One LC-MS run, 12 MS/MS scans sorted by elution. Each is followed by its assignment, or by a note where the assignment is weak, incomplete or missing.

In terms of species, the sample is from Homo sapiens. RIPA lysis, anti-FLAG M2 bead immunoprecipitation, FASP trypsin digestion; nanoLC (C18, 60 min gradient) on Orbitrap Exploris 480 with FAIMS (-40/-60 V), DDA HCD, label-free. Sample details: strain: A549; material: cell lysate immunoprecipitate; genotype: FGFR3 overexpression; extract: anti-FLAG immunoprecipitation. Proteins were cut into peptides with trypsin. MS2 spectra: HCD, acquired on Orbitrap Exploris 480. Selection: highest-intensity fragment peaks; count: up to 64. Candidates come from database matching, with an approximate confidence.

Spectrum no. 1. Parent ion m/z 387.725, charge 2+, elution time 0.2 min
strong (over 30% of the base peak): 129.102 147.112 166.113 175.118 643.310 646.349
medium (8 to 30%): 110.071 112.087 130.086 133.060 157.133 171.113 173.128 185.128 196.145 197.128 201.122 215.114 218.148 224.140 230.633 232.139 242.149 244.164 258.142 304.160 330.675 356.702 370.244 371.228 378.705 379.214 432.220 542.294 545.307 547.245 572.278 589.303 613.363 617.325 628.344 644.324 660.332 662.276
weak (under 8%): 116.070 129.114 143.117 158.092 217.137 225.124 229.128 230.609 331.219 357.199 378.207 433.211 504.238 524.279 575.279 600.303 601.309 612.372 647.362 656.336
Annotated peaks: y1 = 175.118, y2 = 232.139, y4 = 432.220, y5 = 545.307, y6 = 646.349, y1-17 = 158.092, y2-17 = 215.114, y6-18 = 628.344, prec-17^2+ = 379.214, R-17 immonium = 112.087, R immonium = 129.114
Peptide: KTIAEGR
Conf.: fairly confident, 90%

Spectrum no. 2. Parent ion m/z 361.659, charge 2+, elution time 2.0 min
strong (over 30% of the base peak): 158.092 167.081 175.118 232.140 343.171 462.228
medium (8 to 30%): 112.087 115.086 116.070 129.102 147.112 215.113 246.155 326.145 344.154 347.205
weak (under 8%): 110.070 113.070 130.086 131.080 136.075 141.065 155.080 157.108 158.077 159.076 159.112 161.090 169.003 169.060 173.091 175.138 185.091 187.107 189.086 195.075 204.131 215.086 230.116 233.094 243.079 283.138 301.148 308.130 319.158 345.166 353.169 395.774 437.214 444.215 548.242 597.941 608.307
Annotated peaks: no ion series assigned
Peptide: not identified

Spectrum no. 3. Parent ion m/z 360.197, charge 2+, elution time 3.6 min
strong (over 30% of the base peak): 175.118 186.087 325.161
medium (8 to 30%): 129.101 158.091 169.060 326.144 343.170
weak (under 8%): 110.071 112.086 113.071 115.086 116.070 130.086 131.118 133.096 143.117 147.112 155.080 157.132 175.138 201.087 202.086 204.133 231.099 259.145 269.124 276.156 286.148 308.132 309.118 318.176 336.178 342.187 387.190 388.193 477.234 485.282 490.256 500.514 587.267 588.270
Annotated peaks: no ion series assigned
Peptide: unidentified

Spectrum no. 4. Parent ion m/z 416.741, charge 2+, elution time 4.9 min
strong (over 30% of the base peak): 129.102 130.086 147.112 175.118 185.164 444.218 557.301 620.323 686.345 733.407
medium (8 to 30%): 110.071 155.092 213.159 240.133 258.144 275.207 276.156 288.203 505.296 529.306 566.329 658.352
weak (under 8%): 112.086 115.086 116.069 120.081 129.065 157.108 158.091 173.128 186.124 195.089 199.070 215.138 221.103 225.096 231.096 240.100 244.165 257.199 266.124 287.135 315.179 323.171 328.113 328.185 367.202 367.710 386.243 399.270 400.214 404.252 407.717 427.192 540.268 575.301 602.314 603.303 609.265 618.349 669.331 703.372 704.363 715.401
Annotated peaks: y1 = 147.112, y2 = 275.207, y3 = 404.252, y4 = 505.296, y5 = 620.323, y6 = 733.407, b2 = 213.159, b3 = 328.185, y1-18 = 129.102, y1-17 = 130.086, y2-18 = 257.199, y5-18 = 602.314, y6-18 = 715.401, b5-18 = 540.268, a2 = 185.164
Peptide: VLDTEKK
Conf.: fairly confident, 95%

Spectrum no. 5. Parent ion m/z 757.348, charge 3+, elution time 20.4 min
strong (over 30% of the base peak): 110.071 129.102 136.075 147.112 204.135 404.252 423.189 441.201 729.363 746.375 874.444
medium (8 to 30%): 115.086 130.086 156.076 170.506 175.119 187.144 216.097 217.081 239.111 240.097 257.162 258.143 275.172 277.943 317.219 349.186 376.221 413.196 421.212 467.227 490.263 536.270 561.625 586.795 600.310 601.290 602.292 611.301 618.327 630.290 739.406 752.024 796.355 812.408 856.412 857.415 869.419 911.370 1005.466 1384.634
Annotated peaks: y1 = 147.112, y2 = 275.172, y3 = 376.221, y4 = 490.263, y5 = 618.327, y6 = 746.375, y7 = 874.444, y8 = 1005.466, b4 = 467.227, b5 = 630.290, y1-18 = 129.102, y1-17 = 130.086, y2-18 = 257.162, y2-17 = 258.143, y5-18 = 600.310, y5-17 = 601.290, y6-17 = 729.363, y7-18 = 856.412, y7-17 = 857.415, b7-18 = 869.419, a2 = 187.144, a5 = 602.292, internal SQ = 216.097, internal TD = 217.081, internal YKE = 421.212, H immonium = 110.071, Y immonium = 136.075
Peptide: ITDHYKEYSQMQQQNTQK
Conf.: fairly confident, 90%

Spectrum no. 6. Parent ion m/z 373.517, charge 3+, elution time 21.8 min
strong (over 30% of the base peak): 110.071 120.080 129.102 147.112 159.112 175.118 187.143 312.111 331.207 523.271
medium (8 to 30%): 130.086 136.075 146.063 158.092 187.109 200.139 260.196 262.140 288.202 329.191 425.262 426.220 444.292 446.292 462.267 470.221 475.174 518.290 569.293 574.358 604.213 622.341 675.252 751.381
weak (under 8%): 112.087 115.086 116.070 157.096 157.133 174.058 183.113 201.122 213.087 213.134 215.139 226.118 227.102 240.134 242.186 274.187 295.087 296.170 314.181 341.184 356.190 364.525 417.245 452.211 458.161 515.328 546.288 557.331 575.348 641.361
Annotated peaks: y1 = 175.118, y2 = 274.187, y3 = 331.207, y4 = 444.292, y5 = 515.328, b2 = 312.111, b3 = 475.174, b4 = 604.213, b5 = 675.252, y1-17 = 158.092, y3-17 = 314.181, H immonium = 110.071, R-17 immonium = 112.087, Y immonium = 136.075
Peptide: C[+71.0371]HYEALGVR
Conf.: fairly confident, 90%

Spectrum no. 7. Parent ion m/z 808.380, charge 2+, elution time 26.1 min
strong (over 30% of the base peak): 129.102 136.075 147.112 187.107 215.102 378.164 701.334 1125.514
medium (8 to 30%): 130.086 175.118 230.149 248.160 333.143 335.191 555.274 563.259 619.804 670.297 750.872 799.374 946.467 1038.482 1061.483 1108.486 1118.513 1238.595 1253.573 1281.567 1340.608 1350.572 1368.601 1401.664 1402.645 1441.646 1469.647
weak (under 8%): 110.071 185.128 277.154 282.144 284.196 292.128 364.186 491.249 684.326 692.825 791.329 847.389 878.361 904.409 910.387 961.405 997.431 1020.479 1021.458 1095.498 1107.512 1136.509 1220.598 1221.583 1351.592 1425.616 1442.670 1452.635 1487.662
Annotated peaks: y1 = 147.112, y2 = 248.160, y3 = 335.191, y5 = 555.274, y6 = 670.297, y9 = 1038.482, y10 = 1125.514, y10^2+ = 563.259, y11 = 1238.595, y11^2+ = 619.804, y12 = 1401.664, y12^2+ = 701.334, y13^2+ = 750.872, b2 = 215.102, b3 = 378.164, b4 = 491.249, b8 = 946.467, b9 = 1061.483, b10 = 1118.513, b11 = 1281.567, b12 = 1368.601, b13 = 1469.647, y1-18 = 129.102, y1-17 = 130.086, y2-18 = 230.149, y9-18 = 1020.479, y9-17 = 1021.458, y10-18 = 1107.512, y10-17 = 1108.486, y12-17^2+ = 692.825, b13-17 = 1452.635, a2 = 187.107, a11 = 1253.573, a12 = 1340.608, a13 = 1441.646, prec-18^2+ = 799.374, internal YL = 277.154, internal YLS = 364.186, Y immonium = 136.075
Peptide: DVYLSPRDDGYSTK
Conf.: confident, 99%

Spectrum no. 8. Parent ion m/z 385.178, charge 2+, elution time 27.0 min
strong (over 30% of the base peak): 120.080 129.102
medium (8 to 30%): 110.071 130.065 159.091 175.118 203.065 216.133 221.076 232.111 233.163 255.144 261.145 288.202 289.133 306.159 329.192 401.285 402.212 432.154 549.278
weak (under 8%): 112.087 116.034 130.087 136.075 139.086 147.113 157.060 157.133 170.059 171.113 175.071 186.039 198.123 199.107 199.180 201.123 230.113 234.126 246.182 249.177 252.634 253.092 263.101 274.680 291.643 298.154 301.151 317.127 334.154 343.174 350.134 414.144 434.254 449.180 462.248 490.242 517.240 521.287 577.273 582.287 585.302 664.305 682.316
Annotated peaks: no ion series assigned
Peptide: unknown

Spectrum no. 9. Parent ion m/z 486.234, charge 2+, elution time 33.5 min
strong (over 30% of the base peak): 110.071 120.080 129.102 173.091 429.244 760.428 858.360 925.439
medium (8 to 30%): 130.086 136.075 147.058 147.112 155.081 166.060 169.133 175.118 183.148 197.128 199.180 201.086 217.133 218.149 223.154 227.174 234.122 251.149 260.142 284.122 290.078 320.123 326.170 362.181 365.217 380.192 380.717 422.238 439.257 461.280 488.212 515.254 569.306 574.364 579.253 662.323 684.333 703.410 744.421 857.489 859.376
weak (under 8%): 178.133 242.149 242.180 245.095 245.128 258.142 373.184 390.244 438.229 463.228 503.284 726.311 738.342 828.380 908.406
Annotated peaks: y1 = 147.112, y2 = 218.149, y3 = 365.217, y4 = 422.238, y5 = 569.306, y6 = 684.333, y1-18 = 129.102, y1-17 = 130.086, a2 = 260.142, F immonium = 120.080
Peptide: IC[+71.0371]DFGFAK
Conf.: fairly confident, 90%

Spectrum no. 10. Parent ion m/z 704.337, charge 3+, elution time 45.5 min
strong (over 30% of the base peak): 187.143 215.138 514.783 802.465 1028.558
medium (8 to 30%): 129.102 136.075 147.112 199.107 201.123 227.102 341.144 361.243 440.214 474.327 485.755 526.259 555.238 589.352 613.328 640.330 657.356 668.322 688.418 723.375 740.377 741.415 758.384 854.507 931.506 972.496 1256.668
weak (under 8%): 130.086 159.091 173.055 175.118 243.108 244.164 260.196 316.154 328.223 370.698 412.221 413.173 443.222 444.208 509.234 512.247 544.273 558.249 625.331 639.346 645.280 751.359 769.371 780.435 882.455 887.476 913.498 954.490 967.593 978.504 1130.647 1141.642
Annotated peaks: no ion series assigned
Peptide: not identified
A peptide near this m/z would explain some peaks: TILSNQTVDIPENVDITLK/3 at m/z 705.05, with y1 = 147.112, b2 = 215.138, y2 = 260.196, b3 = 328.223, y3 = 361.243, y4 = 474.327, y5 = 589.352, b6 = 657.356, y7 = 802.465, y8 = 931.506, b9 = 972.496, y9 = 1028.558, y10 = 1141.642, y11 = 1256.668

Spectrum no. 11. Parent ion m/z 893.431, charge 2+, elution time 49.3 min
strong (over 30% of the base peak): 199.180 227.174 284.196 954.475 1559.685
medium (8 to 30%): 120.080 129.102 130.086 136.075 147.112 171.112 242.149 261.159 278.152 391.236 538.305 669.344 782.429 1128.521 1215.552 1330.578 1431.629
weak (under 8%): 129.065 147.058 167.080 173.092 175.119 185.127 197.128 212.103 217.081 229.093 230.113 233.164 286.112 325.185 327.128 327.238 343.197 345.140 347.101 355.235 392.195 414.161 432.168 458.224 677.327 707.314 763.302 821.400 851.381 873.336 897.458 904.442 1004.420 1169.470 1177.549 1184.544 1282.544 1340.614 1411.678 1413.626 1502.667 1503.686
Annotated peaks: y1 = 147.112, y2 = 278.152, y3 = 391.236, y4 = 538.305, y5 = 669.344, y6 = 782.429, y7 = 897.458, y8 = 954.475, y9 = 1128.521, y10 = 1215.552, y11 = 1330.578, y12 = 1431.629, y13 = 1502.667, y14 = 1559.685, b2 = 227.174, b3 = 284.196, b4 = 355.235, y1-18 = 129.102, y1-17 = 130.086, y12-18 = 1413.626, y12-18^2+ = 707.314, a2 = 199.180, a4 = 327.238, internal GA = 129.065, internal IG = 171.112, internal AT = 173.092, internal GAT-18 = 212.103, internal TD = 217.081, internal GAT = 230.113, internal FL-28 = 233.164, internal IGA = 242.149, internal FL = 261.159, internal IGAT = 343.197, internal GATD = 345.140, internal C[+71.0371]GD = 347.101, F immonium = 120.080
Peptide: IIGATDSC[+71.0371]GDLMFLMK
Conf.: fairly confident, 90%

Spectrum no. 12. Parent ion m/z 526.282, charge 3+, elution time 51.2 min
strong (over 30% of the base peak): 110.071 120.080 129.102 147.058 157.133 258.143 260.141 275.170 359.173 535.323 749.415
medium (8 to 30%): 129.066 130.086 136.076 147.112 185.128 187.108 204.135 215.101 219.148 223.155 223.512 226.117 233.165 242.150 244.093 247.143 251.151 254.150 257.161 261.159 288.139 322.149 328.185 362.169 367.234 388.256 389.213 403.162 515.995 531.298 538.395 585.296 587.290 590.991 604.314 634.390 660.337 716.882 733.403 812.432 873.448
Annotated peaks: y1 = 147.112, y2 = 275.170, y3 = 388.256, y4 = 535.323, y5 = 634.390, y6 = 749.415, b2 = 185.128, b3 = 359.173, b5 = 587.290, y1-18 = 129.102, y1-17 = 130.086, y2-18 = 257.161, y2-17 = 258.143, a2 = 157.133, internal LDV = 328.185, internal DVF = 362.169, internal C[+71.0371]ID = 403.162, F immonium = 120.080
Peptide: ALC[+71.0371]IDQLDVFLQK
Conf.: fairly confident, 90%